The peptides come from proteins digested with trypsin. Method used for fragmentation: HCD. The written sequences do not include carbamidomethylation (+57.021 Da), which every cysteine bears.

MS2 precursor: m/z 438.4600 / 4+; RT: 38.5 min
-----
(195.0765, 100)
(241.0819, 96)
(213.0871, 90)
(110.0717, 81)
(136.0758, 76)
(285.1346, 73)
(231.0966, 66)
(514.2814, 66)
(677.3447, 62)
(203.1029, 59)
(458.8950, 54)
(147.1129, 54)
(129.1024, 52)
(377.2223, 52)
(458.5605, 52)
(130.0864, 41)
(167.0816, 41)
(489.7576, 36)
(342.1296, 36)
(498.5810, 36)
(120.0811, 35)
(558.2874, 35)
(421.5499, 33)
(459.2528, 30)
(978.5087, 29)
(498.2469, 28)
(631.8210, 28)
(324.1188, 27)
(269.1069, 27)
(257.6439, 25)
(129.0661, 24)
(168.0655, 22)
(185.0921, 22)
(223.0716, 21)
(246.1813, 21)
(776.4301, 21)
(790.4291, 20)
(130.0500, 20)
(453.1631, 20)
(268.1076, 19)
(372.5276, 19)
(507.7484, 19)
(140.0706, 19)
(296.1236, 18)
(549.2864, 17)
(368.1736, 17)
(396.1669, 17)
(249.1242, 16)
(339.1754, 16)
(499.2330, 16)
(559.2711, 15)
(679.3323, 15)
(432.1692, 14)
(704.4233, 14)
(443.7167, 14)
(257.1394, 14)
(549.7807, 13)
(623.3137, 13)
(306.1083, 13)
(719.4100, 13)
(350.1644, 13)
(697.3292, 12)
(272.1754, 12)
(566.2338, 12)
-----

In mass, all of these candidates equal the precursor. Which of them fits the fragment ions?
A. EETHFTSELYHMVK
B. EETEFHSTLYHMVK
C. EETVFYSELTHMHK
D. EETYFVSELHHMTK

B. Matched b and y ions: 9 for A, 15 for B, 2 for C and 2 for D.

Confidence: firm, 99%
Labelled peaks: immonium H = 110.0717 | immonium F = 120.0811 | y1-H2O+ = 129.1024 | y1-NH3+ = 130.0864 | immonium Y = 136.0758 | y1+ = 147.1129 | a2+ = 231.0966 | b2-H2O+ = 241.0819 | y2+ = 246.1813 | internal FH-CO = 257.1394 | y4++ = 257.6439 | internal HM = 269.1069 | internal FH = 285.1346 | y5++ = 339.1754 | b3-H2O+ = 342.1296 | internal HMV = 368.1736 | y9+++ = 372.5276 | y3+ = 377.2223 | y10+++ = 421.5499 | internal YHM = 432.1692 | y8++ = 489.7576 | y12+++ = 498.2469 | y12+++ 13C = 498.5810 | y4+ = 514.2814 | y9-H2O++ = 549.2864 | y9++ = 558.2874 | y10-NH3++ = 623.3137 | y10++ = 631.8210 | y5+ = 677.3447 | y6+ = 790.4291 | y8+ = 978.5087